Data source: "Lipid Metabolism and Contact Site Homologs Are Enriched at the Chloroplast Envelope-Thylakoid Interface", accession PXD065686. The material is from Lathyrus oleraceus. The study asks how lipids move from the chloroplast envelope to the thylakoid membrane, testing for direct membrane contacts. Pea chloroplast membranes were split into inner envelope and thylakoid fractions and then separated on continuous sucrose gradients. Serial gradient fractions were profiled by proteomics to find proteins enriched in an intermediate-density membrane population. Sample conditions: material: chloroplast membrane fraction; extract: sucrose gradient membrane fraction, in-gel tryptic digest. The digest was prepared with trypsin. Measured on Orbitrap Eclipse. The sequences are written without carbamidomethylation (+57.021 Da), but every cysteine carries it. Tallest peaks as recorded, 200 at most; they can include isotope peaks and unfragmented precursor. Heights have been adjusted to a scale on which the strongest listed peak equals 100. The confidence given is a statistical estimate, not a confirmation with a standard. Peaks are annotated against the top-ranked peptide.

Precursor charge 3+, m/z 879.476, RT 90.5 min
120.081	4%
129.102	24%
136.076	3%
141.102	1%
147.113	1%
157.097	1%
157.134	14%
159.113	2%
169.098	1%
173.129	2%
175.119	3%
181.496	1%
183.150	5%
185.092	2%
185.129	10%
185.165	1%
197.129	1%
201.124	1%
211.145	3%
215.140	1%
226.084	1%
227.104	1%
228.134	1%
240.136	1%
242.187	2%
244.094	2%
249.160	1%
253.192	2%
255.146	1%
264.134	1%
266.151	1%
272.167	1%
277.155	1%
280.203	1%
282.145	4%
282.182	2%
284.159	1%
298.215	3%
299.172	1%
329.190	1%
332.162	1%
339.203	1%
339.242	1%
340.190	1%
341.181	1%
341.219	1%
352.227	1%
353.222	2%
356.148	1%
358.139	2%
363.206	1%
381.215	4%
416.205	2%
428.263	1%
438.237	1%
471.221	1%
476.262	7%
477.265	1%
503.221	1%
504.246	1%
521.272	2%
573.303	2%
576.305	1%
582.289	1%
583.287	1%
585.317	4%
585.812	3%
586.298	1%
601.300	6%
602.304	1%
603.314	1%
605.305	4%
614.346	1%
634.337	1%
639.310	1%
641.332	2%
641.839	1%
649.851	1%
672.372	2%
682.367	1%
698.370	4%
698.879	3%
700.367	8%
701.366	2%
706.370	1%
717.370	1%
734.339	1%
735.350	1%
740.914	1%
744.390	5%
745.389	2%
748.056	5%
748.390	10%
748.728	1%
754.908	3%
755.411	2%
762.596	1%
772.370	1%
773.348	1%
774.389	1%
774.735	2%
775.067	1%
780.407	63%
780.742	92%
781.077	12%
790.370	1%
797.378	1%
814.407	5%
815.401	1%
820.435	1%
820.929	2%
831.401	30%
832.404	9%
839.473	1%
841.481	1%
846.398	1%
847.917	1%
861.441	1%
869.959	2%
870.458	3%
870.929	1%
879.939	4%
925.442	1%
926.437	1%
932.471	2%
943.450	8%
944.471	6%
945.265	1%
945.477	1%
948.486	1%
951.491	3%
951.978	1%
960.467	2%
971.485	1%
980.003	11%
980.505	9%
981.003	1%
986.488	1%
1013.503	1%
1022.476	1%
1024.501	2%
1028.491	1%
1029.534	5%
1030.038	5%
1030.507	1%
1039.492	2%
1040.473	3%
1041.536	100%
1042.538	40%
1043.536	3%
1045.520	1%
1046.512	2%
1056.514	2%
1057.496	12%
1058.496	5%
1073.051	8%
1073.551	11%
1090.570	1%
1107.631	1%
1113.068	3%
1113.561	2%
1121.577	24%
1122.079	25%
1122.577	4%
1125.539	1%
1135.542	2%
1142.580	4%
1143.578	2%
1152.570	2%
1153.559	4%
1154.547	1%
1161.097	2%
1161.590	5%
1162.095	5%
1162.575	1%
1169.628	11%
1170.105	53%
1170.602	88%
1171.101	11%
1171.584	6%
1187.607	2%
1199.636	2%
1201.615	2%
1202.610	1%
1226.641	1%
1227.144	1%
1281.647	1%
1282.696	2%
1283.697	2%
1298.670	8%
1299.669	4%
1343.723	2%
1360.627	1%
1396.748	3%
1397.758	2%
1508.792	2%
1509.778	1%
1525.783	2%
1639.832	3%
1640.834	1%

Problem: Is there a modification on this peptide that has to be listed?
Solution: Negative.

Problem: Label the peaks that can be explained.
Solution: {"120.081": "immonium F", "129.102": "internal VG-CO", "136.076": "immonium Y", "157.097": "internal VG", "157.134": "a2", "175.119": "y1", "183.150": "internal IP-CO", "185.092": "internal PS", "185.129": "b2", "211.145": "internal IP", "226.084": "internal NE-H2O", "227.104": "internal PE", "228.134": "internal NL", "242.187": "internal LK", "244.094": "internal NE", "255.146": "y2-NH3", "264.134": "internal PPS-H2O", "266.151": "internal PSV-H2O", "272.167": "y2", "280.203": "b3-H2O", "282.145": "internal PPS", "284.159": "internal PSV", "298.215": "b3", "329.190": "y3", "341.181": "internal PSVG", "356.148": "internal PEE", "381.215": "internal PPSV", "416.205": "y7²⁺", "438.237": "internal PPSVG", "471.221": "internal NENL", "476.262": "y4", "477.265": "y4 isotope", "504.246": "internal PSVGY", "521.272": "y9²⁺", "585.317": "y10²⁺", "601.300": "internal PPSVGY", "602.304": "internal PPSVGY isotope", "603.314": "internal PSVGYV", "605.305": "y5", "734.339": "y6", "780.407": "y21³⁺", "780.742": "y21³⁺ isotope", "781.077": "y21³⁺ 2nd isotope", "820.435": "y14²⁺", "831.401": "y7", "832.404": "y7 isotope", "861.441": "y15-NH3²⁺", "869.959": "y15²⁺", "870.458": "y15²⁺ isotope", "944.471": "y8", "945.477": "y8 isotope", "951.491": "y16²⁺", "971.485": "y17-NH3²⁺", "980.003": "y17²⁺", "980.505": "y17²⁺ isotope", "981.003": "y17²⁺ 2nd isotope", "1024.501": "y9-NH3", "1029.534": "y18²⁺", "1030.038": "y18²⁺ isotope", "1041.536": "y9", "1042.538": "y9 isotope", "1043.536": "y9 2nd isotope", "1073.051": "y19²⁺", "1073.551": "y19²⁺ isotope", "1113.068": "y20-NH3²⁺", "1113.561": "y20-NH3²⁺ isotope", "1121.577": "y20²⁺", "1122.079": "y20²⁺ isotope", "1122.577": "y20²⁺ 2nd isotope", "1161.097": "y21-H2O²⁺", "1161.590": "y21-NH3²⁺", "1162.095": "y21-NH3²⁺ isotope", "1169.628": "y10", "1170.105": "y21²⁺", "1170.602": "y21²⁺ isotope", "1171.101": "y21²⁺ 2nd isotope", "1226.641": "y22²⁺", "1227.144": "y22²⁺ isotope", "1396.748": "y12", "1397.758": "y12 isotope", "1508.792": "y13-NH3", "1525.783": "y13", "1639.832": "y14", "1640.834": "y14 isotope"}

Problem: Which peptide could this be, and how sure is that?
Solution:
1. ALIPPSVGYVNENLKPIPEEFGPR: 99%